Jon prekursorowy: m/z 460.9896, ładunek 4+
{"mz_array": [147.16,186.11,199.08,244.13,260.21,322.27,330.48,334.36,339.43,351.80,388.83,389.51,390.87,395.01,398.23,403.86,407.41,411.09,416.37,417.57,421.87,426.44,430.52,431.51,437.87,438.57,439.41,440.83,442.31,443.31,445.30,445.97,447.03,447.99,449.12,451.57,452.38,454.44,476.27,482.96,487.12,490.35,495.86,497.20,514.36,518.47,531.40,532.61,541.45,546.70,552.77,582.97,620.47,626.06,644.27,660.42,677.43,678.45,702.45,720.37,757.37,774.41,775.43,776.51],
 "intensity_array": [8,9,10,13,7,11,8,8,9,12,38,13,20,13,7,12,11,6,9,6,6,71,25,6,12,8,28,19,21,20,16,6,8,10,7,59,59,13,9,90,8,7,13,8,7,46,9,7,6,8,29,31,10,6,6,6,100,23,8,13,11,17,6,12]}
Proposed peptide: GKTENM(+15.99)EALAILNQHR
Conf.: secure
PTMs: oxidation on M6
Chemical formula: C76H129N25O26S
Precursor error: +1.7 ppm
Bonds covered: 9 of 15
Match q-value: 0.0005
Annotated peaks:
b2	186.11
y5^2+	334.36
b6^2+	339.43
y6^2+	390.87
b4-H2O	398.23
b7^2+	403.86
b4	416.37
y7^2+	426.44
b8^2+	439.41
y8^2+	482.96
b9^2+	495.86
y9^2+	518.47
b10^2+	531.40
y10^2+	582.97
b12^2+	644.27
b6	677.43
b6 13C	678.45

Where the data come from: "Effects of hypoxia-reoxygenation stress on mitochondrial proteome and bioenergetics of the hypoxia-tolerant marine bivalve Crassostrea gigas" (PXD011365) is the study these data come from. The sample was taken from Magallana gigas. Conditions of this sample: material: gill mitochondria. Proteins were digested with trypsin. Fragmentation | CID. Fragments were measured at unit resolution, so match them within 0.5 m/z.